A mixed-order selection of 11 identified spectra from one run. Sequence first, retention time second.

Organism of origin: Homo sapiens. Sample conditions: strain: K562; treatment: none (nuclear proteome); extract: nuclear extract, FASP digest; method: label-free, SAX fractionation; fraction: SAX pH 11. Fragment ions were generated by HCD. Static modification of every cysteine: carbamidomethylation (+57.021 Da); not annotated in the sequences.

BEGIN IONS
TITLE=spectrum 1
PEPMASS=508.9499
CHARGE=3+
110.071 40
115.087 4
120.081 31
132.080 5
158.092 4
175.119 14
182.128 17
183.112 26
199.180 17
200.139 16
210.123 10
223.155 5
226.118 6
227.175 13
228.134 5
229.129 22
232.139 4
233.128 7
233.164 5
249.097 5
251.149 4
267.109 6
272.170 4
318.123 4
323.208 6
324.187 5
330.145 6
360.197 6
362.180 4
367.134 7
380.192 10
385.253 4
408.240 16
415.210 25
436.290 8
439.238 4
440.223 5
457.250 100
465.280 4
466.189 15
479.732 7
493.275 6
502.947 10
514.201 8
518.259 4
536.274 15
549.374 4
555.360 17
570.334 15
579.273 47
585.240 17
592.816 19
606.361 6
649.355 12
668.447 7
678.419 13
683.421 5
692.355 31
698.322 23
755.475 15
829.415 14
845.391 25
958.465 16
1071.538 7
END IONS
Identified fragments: imm. H at 110.071, y1-NH3 at 158.092, y1 at 175.119, IL-CO internal at 199.180, a2 at 200.139, b2-H2O at 210.123, HI-CO internal at 223.155, IL internal at 227.175, b2 at 228.134, EH-H2O internal at 249.097, HI internal at 251.149, EH internal at 267.109, y2-NH3 at 318.123, b3-H2O at 323.208, b3-NH3 at 324.187, LEH-H2O internal at 362.180, LEH internal at 380.192, b7-H2O++ at 408.240, y6++ at 415.210, b4-H2O at 436.290, b8-NH3++ at 465.280, y3 at 466.189, y7++ at 479.732, LLEH internal at 493.275, precursor-H2O+++ at 502.947, y8++ at 536.274, b5-H2O at 549.374, y4 at 579.273, y9++ at 592.816, y10++ at 649.355, b6-H2O at 678.419, y5 at 692.355, y6 at 829.415, y7 at 958.465, y8 at 1071.538
Peptide call: QVILLEHIIMCR
Estimated confidence: almost certain
RT: 238.7 min

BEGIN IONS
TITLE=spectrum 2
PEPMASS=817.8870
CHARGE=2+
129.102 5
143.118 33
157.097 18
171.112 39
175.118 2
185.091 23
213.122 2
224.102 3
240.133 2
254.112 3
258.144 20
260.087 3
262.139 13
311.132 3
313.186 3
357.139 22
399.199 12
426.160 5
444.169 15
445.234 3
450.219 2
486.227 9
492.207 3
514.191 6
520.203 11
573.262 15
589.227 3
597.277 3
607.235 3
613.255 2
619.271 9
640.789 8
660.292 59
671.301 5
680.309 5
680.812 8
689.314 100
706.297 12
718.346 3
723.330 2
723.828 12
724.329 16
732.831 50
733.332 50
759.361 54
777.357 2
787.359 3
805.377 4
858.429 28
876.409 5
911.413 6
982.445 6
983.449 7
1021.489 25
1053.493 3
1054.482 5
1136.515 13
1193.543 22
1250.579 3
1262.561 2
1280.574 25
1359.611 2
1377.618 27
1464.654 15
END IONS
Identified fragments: y1-H2O at 129.102, a2 at 143.118, SP-CO internal at 157.097, b2 at 171.112, SP internal at 185.091, b3-H2O at 240.133, b3 at 258.144, SGD internal at 260.087, y2 at 262.139, PSGD internal at 357.139, y3 at 399.199, y4 at 486.227, PSGDY internal at 520.203, y5 at 573.262, y11++ at 597.277, PSGDYV internal at 619.271, y12++ at 640.789, y6 at 660.292, y13-H2O++ at 680.309, y13-H2O++ isotope at 680.812, y13++ at 689.314, y14-H2O++ at 723.828, y14-H2O++ isotope at 724.329, y14++ at 732.831, y14++ isotope at 733.332, y7 at 759.361, y8 at 858.429, b9 at 876.409, y9 at 1021.489, y10 at 1136.515, y11 at 1193.543, y12-H2O at 1262.561, y12 at 1280.574, y13-H2O at 1359.611, y13 at 1377.618, y14 at 1464.654
Peptide call: AVSPSGDYVVSSSHDK
Estimated confidence: almost certain
RT: 48.3 min

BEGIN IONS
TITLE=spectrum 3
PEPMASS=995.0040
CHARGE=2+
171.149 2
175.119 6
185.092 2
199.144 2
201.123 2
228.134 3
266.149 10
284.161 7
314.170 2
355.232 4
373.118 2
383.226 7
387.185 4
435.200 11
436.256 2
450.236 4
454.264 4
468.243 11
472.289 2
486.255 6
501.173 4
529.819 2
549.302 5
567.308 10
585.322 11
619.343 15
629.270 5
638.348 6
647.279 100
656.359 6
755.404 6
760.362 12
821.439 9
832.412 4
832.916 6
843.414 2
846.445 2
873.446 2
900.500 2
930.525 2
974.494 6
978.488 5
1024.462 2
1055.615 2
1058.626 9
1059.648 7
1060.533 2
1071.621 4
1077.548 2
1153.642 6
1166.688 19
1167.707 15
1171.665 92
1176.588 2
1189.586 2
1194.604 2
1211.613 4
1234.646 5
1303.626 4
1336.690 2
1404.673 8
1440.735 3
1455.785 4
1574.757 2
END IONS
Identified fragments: a2 at 171.149, b2 at 199.144, b3 at 314.170, PDC internal at 373.118, DTGI internal at 387.185, y3 at 435.200, PDCQ internal at 501.173, b6-H2O at 567.308, b6 at 585.322, y5-H2O at 629.270, y5 at 647.279, y6 at 760.362, y7 at 873.446, y8 at 974.494, y10 at 1189.586, b12-H2O at 1211.613, y11 at 1303.626, y12 at 1404.673
Peptide call: VVDTGITNSQTLIPDCQK
Estimated confidence: almost certain
RT: 161.7 min

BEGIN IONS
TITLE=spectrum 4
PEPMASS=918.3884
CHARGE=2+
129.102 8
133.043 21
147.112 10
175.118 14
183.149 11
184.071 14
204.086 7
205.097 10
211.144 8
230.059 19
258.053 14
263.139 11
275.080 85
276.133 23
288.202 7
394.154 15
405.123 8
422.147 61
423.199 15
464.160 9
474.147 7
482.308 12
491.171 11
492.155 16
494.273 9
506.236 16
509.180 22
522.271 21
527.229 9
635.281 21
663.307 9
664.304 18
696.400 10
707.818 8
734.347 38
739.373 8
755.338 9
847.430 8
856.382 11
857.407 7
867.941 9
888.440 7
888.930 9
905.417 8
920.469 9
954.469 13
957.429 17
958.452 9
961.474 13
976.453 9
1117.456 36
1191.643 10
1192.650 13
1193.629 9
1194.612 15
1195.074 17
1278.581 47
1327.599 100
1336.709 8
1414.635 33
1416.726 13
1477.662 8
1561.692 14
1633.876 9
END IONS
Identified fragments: y1-H2O at 129.102, a1 at 133.043, y1 at 147.112, PI-CO internal at 183.149, PI internal at 211.144, b2-NH3 at 258.053, b2 at 275.080, a3 at 394.154, b3-NH3 at 405.123, b3 at 422.147, b4-H2O at 491.171, b4-NH3 at 492.155, b4 at 509.180, y11++ at 664.304, y12++ at 707.818, y6 at 755.338, y7 at 856.382, y8 at 957.429, y9 at 1117.456, y11 at 1327.599, y12 at 1414.635, y13 at 1561.692
Peptide call: CNFSPICTTCETAFK
Estimated confidence: almost certain
RT: 173.3 min

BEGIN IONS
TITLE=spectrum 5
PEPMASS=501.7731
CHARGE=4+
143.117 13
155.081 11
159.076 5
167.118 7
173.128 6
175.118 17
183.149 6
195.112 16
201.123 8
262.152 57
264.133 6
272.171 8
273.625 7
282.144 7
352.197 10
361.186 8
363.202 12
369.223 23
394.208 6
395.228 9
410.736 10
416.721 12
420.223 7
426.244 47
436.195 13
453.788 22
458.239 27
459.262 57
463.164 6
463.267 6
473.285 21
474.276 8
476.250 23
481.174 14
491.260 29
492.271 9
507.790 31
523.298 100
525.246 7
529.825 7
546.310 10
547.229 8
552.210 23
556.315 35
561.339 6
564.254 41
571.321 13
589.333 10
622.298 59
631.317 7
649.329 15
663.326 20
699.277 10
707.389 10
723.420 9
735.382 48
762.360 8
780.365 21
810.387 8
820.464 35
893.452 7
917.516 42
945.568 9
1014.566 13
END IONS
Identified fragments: PG internal at 155.081, b2 at 159.076, PP-CO internal at 167.118, SL-CO internal at 173.128, y1 at 175.118, PP internal at 195.112, SL internal at 201.123, y5++ at 262.152, PPS-H2O internal at 264.133, y2 at 272.171, PPS internal at 282.144, y3-NH3 at 352.197, APPP internal at 363.202, y3 at 369.223, PPAGA internal at 394.208, PPSL internal at 395.228, y8++ at 410.736, PPPAG internal at 420.223, y4 at 426.244, y9++ at 459.262, PPPPS internal at 476.250, PPPAGA internal at 491.260, y10++ at 507.790, y5 at 523.298, PPAGAM internal at 525.246, y11++ at 556.315, PPPPSL internal at 589.333, b8-H2O at 631.317, b8 at 649.329, b9-H2O at 762.360, b9 at 780.365, y8 at 820.464, b10 at 893.452, y9 at 917.516, y10 at 1014.566
Peptide call: SAPPPAGAMIPPPPSLPGPPR
Estimated confidence: almost certain
RT: 226.9 min

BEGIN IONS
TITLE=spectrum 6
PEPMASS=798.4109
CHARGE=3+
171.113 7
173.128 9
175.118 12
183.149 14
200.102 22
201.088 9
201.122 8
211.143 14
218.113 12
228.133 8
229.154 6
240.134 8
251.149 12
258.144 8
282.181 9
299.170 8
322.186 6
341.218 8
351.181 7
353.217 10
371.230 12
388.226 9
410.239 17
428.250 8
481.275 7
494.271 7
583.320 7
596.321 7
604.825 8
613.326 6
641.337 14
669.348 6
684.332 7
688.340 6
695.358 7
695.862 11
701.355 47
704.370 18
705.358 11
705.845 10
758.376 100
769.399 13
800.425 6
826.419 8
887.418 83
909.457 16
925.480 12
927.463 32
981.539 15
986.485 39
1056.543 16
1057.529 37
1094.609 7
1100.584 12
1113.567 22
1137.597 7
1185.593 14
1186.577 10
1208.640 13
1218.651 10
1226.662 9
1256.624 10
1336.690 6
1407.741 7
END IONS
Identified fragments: AV internal at 171.113, y1 at 175.118, PL-CO internal at 183.149, AQ internal at 200.102, PL internal at 211.143, b2 at 251.149, PLA internal at 282.181, QAV internal at 299.170, b3 at 322.186, y6++ at 351.181, y3 at 388.226, PLAQ internal at 410.239, PLAQA internal at 481.275, b5 at 494.271, b12++ at 604.825, b6 at 641.337, y6-NH3 at 684.332, b14-H2O++ at 695.358, b14-NH3++ at 695.862, y6 at 701.355, b14++ at 704.370, y7 at 758.376, b7 at 769.399, b8 at 826.419, y8 at 887.418, b9-H2O at 909.457, b9 at 927.463, y9 at 986.485, y10 at 1057.529, b11 at 1137.597, y11 at 1185.593, b12 at 1208.640, y12 at 1256.624, b13 at 1336.690, b14 at 1407.741
Peptide call: LHATAFQGTPLAQAVEGPSENVR
Estimated confidence: almost certain
RT: 199.0 min

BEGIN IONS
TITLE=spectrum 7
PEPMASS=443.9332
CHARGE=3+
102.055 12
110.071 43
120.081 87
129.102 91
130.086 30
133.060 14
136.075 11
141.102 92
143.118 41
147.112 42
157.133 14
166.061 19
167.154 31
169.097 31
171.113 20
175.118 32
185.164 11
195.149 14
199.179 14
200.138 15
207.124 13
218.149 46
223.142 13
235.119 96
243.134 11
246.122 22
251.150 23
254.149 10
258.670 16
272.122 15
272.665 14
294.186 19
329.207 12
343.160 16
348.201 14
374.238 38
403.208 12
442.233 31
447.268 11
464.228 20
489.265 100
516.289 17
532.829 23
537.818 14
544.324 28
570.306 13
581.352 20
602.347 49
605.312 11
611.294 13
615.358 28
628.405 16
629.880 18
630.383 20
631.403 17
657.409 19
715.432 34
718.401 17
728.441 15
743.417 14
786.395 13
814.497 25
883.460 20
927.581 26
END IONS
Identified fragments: imm. H at 110.071, y1-H2O at 129.102, y1-NH3 at 130.086, a2 at 141.102, VA-CO internal at 143.118, y1 at 147.112, b2 at 169.097, VA internal at 171.113, y2-H2O at 200.138, PH-CO internal at 207.124, y2 at 218.149, PH internal at 235.119, HL internal at 251.150, N[Deamidated]GV internal at 272.122, N[Deamidated]GVA internal at 343.160, PHL internal at 348.201, y4 at 374.238, b4 at 403.208, PHLV internal at 447.268, y5 at 489.265, b5 at 516.289, y10++ at 532.829, PPHLV internal at 544.324, y11++ at 581.352, y6 at 602.347, b6 at 615.358, y12++ at 629.880, y12++ isotope at 630.383, PPHLVL internal at 657.409, y7 at 715.432, b7 at 728.441, y8 at 814.497, y9 at 927.581
Peptide call: APPHLVLLN[Deamidated]GVAK
Estimated confidence: almost certain
RT: 144.0 min

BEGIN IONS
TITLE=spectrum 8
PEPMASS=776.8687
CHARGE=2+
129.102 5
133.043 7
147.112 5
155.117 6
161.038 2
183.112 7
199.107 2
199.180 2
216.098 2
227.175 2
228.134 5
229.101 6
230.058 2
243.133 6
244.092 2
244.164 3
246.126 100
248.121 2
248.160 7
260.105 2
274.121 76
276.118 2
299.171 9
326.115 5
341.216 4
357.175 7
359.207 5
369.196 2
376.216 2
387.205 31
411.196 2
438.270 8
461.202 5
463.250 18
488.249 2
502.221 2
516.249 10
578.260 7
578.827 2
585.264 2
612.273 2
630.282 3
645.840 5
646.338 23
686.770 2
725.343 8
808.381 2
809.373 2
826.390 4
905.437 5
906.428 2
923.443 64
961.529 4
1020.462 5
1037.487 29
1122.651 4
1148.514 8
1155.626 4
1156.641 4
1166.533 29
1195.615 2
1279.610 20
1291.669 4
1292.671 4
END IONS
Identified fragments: y1-H2O at 129.102, a1 at 133.043, y1 at 147.112, PT internal at 199.107, LI-CO internal at 199.180, SQ internal at 216.098, LI internal at 227.175, IE internal at 243.133, EN internal at 244.092, a2 at 246.126, y2 at 248.160, b2 at 274.121, IEN internal at 357.175, a3 at 359.207, b3-H2O at 369.196, y3 at 376.216, b3 at 387.205, PTFD internal at 461.202, y4 at 463.250, a4 at 488.249, b4 at 516.249, b5-H2O at 612.273, y6 at 725.343, y7-H2O at 808.381, y7 at 826.390, y8-H2O at 905.437, y8 at 923.443, y9-NH3 at 1020.462, y9 at 1037.487, y10-H2O at 1148.514, y10 at 1166.533, y11 at 1279.610
Peptide call: CLIENPTFDSQTK
Estimated confidence: almost certain
RT: 133.8 min

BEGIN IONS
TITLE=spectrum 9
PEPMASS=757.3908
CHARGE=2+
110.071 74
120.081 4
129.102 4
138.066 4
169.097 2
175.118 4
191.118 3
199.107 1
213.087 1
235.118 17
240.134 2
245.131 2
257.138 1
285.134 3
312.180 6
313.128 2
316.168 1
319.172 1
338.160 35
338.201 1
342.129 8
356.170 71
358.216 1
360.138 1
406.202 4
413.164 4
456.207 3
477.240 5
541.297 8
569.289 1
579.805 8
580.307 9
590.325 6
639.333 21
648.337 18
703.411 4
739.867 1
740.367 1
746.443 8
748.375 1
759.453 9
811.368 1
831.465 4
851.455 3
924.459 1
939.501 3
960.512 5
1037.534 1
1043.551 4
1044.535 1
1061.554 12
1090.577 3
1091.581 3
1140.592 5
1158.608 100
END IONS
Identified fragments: imm. H at 110.071, imm. F at 120.081, y1 at 175.118, a2 at 191.118, PT internal at 199.107, HP internal at 235.118, FH-CO internal at 257.138, FH internal at 285.134, y3 at 319.172, b3-H2O at 338.160, b3 at 356.170, y4 at 406.202, PTEQ internal at 456.207, y5 at 477.240, PTEQI internal at 569.289, y11++ at 579.805, y11++ isotope at 580.307, y6 at 590.325, y12-H2O++ at 639.333, y12++ at 648.337, y7 at 703.411, precursor-H2O++ at 748.375, b7 at 811.368, y8 at 831.465, b8 at 924.459, y9 at 960.512, b9 at 1037.534, y10-H2O at 1043.551, y10-NH3 at 1044.535, y10 at 1061.554, b10-H2O at 1090.577, b10-H2O isotope at 1091.581, y11-H2O at 1140.592, y11 at 1158.608
Peptide call: AFHPTEQILASGSR
Estimated confidence: almost certain
RT: 96.4 min

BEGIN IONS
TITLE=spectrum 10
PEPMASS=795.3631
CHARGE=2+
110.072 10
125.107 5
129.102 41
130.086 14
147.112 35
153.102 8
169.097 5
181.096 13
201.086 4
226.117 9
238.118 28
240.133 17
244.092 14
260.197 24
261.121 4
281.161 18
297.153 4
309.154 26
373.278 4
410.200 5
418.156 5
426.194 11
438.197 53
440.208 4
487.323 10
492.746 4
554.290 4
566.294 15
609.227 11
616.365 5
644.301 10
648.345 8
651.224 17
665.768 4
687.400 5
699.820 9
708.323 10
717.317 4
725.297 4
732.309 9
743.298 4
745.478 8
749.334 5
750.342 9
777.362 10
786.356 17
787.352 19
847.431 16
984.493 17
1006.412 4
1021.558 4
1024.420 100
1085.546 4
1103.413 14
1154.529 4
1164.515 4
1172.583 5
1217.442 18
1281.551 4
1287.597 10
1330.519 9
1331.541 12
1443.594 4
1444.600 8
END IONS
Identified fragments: imm. H at 110.072, y1-H2O at 129.102, y1-NH3 at 130.086, y1 at 147.112, y2 at 260.197, y3 at 373.278, b4 at 418.156, y4 at 487.323, y8++ at 492.746, b11++ at 609.227, y5 at 616.365, y11++ at 644.301, b12++ at 665.768, y6 at 687.400, y12-NH3++ at 699.820, y12++ at 708.323, b7 at 743.298, precursor-H2O++ at 786.356, y7 at 847.431, y8 at 984.493, y9 at 1085.546, b10 at 1103.413, y10 at 1172.583, b11 at 1217.442, y11 at 1287.597, b12 at 1330.519, b13 at 1443.594
Peptide call: SSQDSTHCAENLLK
Estimated confidence: almost certain
RT: 64.0 min

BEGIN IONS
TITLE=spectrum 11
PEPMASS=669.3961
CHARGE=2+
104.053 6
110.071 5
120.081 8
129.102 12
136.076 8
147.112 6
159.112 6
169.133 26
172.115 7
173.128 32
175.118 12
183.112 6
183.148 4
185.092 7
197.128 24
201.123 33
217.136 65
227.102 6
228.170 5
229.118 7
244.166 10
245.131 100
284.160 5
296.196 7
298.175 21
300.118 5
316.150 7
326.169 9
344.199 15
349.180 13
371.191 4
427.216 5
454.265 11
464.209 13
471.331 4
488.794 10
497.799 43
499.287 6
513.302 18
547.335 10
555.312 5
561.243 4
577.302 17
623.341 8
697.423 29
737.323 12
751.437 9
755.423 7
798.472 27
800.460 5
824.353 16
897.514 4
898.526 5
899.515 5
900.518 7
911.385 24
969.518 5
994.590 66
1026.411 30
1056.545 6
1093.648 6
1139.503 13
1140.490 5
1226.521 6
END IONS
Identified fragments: imm. M at 104.053, y1-H2O at 129.102, y1 at 147.112, VP-CO internal at 169.133, VP internal at 197.128, a2 at 217.136, PE internal at 227.102, VK internal at 228.170, EV internal at 229.118, y2 at 244.166, b2 at 245.131, VPV internal at 296.196, PVT internal at 298.175, PEV internal at 326.169, b3 at 344.199, VTPE internal at 427.216, PEVK internal at 454.265, y4 at 471.331, y9-H2O++ at 488.794, y9++ at 497.799, y10++ at 547.335, PVTPEV internal at 623.341, y6 at 697.423, y7 at 798.472, y9 at 994.590, y10 at 1093.648
Peptide call: MLVPVTPEVKPK
Estimated confidence: almost certain
Likely co-fragmented peptide: LSLDSSCLDSSR (2+, m/z 670.31): y1 at 175.118, b2 at 201.123, y3 at 349.180, y4 at 464.209, y6 at 737.323, y7 at 824.353, y8 at 911.385, y9 at 1026.411, y10 at 1139.503, y11 at 1226.521
RT: 117.8 min